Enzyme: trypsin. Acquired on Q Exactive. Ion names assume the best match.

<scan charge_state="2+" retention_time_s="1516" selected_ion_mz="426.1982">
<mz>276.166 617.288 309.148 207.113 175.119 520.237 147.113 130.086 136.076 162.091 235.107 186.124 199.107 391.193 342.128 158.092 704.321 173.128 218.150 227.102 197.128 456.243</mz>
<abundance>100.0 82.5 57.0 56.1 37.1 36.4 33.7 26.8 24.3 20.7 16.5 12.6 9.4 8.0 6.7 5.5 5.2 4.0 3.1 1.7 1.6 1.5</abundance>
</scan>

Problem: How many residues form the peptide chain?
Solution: Its length is 7 residues.

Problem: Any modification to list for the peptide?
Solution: Yes, specifically deamidation on N5.

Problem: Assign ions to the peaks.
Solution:
mz,ion
175.119,y1
276.166,y2
391.193,y3
520.237,y4
617.288,y5
309.148,y5^2
704.321,y6
235.107,b2
158.092,y1-NH3
207.113,a2
199.107,int PE-CO
227.102,int PE
342.128,int PEN[Deamidated]

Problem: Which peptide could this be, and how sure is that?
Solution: FSPEN[Deamidated]TR 0.99

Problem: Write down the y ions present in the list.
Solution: y1, y2, y3, y4, y5 and y6.

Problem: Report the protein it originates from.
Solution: Antithrombin-III (SERPINC1, P01008), residues 261 to 267 (not unique: other genes encoding it, 1).

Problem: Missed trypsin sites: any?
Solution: None were missed.